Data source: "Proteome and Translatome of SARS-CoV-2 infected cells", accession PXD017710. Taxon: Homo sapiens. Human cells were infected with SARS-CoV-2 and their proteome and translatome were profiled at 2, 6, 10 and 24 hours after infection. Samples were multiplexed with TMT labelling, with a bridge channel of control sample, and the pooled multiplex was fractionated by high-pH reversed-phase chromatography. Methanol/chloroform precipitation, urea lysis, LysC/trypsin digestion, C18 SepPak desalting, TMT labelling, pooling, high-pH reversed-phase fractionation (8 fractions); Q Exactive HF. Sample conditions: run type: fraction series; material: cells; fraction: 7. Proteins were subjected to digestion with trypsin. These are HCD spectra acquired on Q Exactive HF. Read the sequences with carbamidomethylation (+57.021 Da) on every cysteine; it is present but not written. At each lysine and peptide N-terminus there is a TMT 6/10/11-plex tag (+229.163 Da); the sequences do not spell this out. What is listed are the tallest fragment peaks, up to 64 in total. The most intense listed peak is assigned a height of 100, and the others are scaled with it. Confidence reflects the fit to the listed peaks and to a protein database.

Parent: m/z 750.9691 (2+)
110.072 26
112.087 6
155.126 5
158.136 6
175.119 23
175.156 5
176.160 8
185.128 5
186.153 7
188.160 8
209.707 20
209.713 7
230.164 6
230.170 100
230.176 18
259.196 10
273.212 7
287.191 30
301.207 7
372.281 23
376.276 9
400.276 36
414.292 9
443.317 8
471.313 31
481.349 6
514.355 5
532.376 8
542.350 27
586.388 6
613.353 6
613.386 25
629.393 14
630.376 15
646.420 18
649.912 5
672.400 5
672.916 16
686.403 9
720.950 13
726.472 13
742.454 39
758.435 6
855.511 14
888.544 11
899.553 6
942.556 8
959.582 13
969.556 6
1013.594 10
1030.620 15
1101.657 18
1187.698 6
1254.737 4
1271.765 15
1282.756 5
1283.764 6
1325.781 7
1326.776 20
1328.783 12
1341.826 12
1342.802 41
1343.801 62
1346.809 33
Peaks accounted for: y1 +R 175.119, y2 +K 532.376, y3 +N 646.420, y5 +LE 888.544, y6 +A 959.582, y7 +A 1030.620, y8 +A 1101.657, b1 +G 287.191, b2 +L 400.276, b3 +A 471.313, b4 +A 542.350, b5 +A 613.386, b6 +L 726.472, b7 +E 855.511, b8 +N 969.556, y3-NH3 629.393, y4-NH3 758.435, y6-NH3 942.556, y7-NH3 1013.594, a1 259.196, a2 372.281, a3 443.317, a4 514.355, p-NH3^2+ 742.454, internal LA 185.128, immonium R-NH3 112.087, intact tag 230.170
Leading candidate: GLAAALENKR
Confidence: almost certain
Next best: none in contention
Mods: only the fixed ones
Formula: C60[13C]8H119N17[15N]2O18
Matched intensity: 54%
Cleavages seen: 9 of 9
Source protein: Glutathione hydrolase 1 proenzyme (GGT1, P19440)
Location: 173-182
Taxon: Homo sapiens
Precursor neutral mass: 1499.924 Da
Residues the ladder does not order: none